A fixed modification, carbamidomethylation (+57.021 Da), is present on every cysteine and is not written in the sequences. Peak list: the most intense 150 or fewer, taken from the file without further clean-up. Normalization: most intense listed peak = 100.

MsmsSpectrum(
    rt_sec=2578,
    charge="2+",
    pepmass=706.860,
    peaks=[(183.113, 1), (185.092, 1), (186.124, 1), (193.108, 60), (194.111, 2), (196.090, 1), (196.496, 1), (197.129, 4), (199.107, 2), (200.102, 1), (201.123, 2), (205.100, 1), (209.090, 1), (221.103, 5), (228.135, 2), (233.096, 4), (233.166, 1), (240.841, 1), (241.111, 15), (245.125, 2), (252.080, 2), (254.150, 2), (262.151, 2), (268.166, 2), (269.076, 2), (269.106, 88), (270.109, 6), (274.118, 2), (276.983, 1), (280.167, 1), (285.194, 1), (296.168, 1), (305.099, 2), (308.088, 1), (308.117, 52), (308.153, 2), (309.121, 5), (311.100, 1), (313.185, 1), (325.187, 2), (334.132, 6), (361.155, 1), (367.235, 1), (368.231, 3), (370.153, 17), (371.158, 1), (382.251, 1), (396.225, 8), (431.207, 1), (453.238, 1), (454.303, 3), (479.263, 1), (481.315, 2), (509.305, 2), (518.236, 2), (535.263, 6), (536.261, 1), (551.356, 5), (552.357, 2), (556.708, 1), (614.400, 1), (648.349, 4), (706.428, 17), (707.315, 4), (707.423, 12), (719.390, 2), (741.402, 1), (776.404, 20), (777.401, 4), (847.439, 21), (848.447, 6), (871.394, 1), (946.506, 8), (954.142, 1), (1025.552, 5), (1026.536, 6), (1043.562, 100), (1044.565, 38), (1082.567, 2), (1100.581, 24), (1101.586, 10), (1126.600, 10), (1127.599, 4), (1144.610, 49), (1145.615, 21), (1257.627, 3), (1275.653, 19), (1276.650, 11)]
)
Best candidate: HMTPVAGAISWSR (99%)
Molecular formula: C62H97N19O17S | Theoretical neutral mass: 1411.7031 Da | Intensity explained: 67% | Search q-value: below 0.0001 | Taxon: Leishmania mexicana | Measured neutral mass: 1411.705 Da
Marked peaks:
mz,ion
183.11,internal IS-H2O
197.13,internal PV
199.11,internal TP
200.10,internal AGA
201.12,internal IS
205.10,internal MT-CO
228.14,internal VAG
233.10,internal MT
241.11,a2
245.13,y2-NH3
262.15,y2
268.17,internal PVA
269.11,b2
270.11,b2 M+1
274.12,internal SW
313.19,internal AGAI
325.19,internal PVAG
370.15,b3
371.16,b3 M+1
396.23,internal PVAGA
431.21,y3-NH3
509.31,internal PVAGAI
518.24,y4-NH3
535.26,y4
648.35,y5
719.39,y6
776.40,y7
777.40,y7 M+1
847.44,y8
848.45,y8 M+1
946.51,y9
1025.55,y10-H2O
1026.54,y10-NH3
1043.56,y10
1044.57,y10 M+1
1126.60,y11-H2O
1127.60,y11-H2O M+1
1144.61,y11
1145.62,y11 M+1
1257.63,y12-H2O
1275.65,y12
1276.65,y12 M+1

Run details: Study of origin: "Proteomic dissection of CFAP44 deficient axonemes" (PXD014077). Organism(s): Leishmania mexicana MHOM/GT/2001/U1103. Experimental condition: strain: MHOM/GT/2001/U1103 Cas9 T7; material: flagellar skeletons (axonemes) of promastigotes; genotype: parental (Cas9 T7); extract: detergent- and salt-insoluble flagellar skeleton fraction. The enzyme used for digestion was trypsin. The mass spectrometer used was Q Exactive, with HCD as the fragmentation method.